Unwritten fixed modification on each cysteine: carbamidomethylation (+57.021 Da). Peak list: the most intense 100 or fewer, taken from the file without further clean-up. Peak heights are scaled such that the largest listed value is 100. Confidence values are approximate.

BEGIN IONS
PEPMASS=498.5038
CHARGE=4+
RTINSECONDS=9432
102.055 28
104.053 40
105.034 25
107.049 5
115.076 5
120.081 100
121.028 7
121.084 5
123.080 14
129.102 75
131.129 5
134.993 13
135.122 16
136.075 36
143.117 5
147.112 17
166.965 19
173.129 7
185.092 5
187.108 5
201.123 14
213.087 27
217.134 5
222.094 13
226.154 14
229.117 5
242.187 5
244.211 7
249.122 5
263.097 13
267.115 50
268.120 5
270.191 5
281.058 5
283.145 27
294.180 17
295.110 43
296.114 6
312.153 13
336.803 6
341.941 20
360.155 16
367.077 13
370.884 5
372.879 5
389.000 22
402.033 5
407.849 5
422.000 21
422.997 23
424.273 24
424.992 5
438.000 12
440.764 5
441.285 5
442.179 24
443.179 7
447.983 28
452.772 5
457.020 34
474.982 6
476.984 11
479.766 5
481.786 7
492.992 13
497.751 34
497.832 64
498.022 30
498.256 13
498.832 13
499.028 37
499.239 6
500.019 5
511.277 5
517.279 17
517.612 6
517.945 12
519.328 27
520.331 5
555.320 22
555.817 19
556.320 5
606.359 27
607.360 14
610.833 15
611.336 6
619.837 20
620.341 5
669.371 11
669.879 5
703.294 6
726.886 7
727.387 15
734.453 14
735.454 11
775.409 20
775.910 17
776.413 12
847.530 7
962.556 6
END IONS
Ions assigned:
mz,ion
120.081,Imm-F
129.102,y1-H2O
267.115,a2
295.110,b2
104.053,Imm-M
136.075,Imm-Y
102.055,Imm-E
213.087,int PD
606.359,y5
519.328,y4
442.179,b3
424.273,y7++
555.320,y9++
619.837,y10++
775.409,y13++
294.180,y2
775.910,y13++ 13C
147.112,y1
517.279,y13+++
360.155,int FPD
610.833,y10-H2O++
607.360,y5 13C
201.123,int VE-CO
226.154,int PK
734.453,y6
312.153,int PDV
776.413,y13++ 13C2
735.454,y6 13C
669.371,y11++
481.786,y8++
726.886,y12++
847.530,y7
443.179,b3 13C
517.612,y13+++ 13C
703.294,int PDVEFD
962.556,y8
296.114,b2 13C
611.336,y10-H2O++ 13C
620.341,y10++ 13C
229.117,int VE
121.084,Imm-F 13C
185.092,int SP
669.879,y11++ 13C
242.187,int IK
268.120,a2 13C
520.331,y4 13C
Suggested sequence: MYFPDVEFDIKSPKFK
Certainty: 99%
Modified residues: none
Molecular formula: C96H139N19O25S
Calculated mass: 1989.9910 Da
Error: -2.5 ppm
Intensity explained: 54%
From protein: Neuroblast differentiation-associated protein AHNAK (AHNAK, Q09666)
Location: 5088-5103
Species: Homo sapiens
Neutral mass: 1989.986 Da
Stretches of unproven order: M1-Y2, P13-K14

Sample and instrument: The sample under study is from Homo sapiens. The proteins underwent trypsin digestion. The technique used to fragment the peptides was HCD.